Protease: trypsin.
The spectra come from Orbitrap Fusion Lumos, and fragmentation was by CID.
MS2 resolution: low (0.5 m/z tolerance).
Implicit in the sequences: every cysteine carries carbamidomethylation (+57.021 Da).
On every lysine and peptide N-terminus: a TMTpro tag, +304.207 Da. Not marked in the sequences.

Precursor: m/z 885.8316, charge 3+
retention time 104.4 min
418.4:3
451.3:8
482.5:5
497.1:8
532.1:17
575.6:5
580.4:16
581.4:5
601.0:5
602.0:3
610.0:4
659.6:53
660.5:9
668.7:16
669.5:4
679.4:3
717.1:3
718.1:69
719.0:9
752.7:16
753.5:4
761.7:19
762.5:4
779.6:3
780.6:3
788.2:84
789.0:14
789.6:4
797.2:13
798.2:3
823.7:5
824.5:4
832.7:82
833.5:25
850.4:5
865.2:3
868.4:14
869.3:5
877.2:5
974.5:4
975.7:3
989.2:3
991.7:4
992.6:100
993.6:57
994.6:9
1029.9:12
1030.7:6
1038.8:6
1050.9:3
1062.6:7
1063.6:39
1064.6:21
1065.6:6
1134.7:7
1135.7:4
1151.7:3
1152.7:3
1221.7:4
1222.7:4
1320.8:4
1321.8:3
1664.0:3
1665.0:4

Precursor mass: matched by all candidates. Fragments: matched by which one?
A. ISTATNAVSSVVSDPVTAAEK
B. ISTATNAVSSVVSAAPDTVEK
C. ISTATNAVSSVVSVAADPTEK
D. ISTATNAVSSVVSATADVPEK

Option B, ISTATNAVSSVVSAAPDTVEK. Count of matched b and y ions: 11 for A, 17 for B, 11 for C and 12 for D.

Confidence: near certain
Peak labels: 451.3 = y1 | 580.4 = y2 | 679.4 = y3 | 780.6 = y4 | 992.6 = y6 | 497.1 = y6^2+ | 1063.6 = y7 | 1134.7 = y8 | 1221.7 = y9 | 1320.8 = y10 | 418.4 = b1 | 1062.6 = b8 | 668.7 = b11^2+ | 718.1 = b12^2+ | 761.7 = b13^2+ | 797.2 = b14^2+ | 1664.0 = b15 | 832.7 = b15^2+ | 989.2 = b18^2+ | 1038.8 = b19^2+ | 974.5 = y6-H2O | 610.0 = b10-H2O^2+ | 659.6 = b11-H2O^2+ | 752.7 = b13-H2O^2+ | 788.2 = b14-H2O^2+ | 1029.9 = b19-H2O^2+ | 532.1 = b8^2+ or y7^2+ | 581.4 = y2 isotope | 975.7 = y6-H2O isotope | 993.6 = y6 isotope | 1064.6 = y7 isotope | 1135.7 = y8 isotope | 1222.7 = y9 isotope | 1321.8 = y10 isotope